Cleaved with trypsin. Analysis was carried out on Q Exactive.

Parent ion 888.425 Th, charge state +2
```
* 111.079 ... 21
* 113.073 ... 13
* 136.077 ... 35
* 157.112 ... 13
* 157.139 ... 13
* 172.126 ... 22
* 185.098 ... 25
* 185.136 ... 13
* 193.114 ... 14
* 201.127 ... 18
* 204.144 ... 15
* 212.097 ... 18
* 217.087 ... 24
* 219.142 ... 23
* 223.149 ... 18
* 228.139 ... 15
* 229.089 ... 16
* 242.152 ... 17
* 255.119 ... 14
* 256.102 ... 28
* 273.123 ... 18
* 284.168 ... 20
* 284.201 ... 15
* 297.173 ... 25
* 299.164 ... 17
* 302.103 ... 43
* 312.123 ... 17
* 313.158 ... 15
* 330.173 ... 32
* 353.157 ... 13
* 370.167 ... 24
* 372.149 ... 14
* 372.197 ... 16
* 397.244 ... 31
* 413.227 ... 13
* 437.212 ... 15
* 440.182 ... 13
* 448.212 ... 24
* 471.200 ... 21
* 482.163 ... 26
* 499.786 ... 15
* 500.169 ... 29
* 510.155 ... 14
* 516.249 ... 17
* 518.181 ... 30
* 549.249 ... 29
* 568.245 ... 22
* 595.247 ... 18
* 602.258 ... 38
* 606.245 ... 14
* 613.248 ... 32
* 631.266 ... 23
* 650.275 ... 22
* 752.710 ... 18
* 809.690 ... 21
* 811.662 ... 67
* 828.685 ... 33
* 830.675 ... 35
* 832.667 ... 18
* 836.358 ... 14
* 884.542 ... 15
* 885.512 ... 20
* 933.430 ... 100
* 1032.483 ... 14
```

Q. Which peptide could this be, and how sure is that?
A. DGEDTIIVPSVSDDDAK
Match confidence: 99%

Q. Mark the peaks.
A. 448.212 y4, 650.275 y6, 933.430 y9, 302.103 b3, 518.181 b5, 631.266 b6, 201.127 y2-NH3, 500.169 b5-H2O, 284.168 internal VPS, 330.173 internal DTI, 397.244 internal IVPS

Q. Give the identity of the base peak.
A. m/z 933.430 = y9; the last 9 residues (PSVSDDDAK), charge 1+.

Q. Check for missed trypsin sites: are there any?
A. The peptide contains none.

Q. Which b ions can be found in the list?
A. b3, b5 and b6.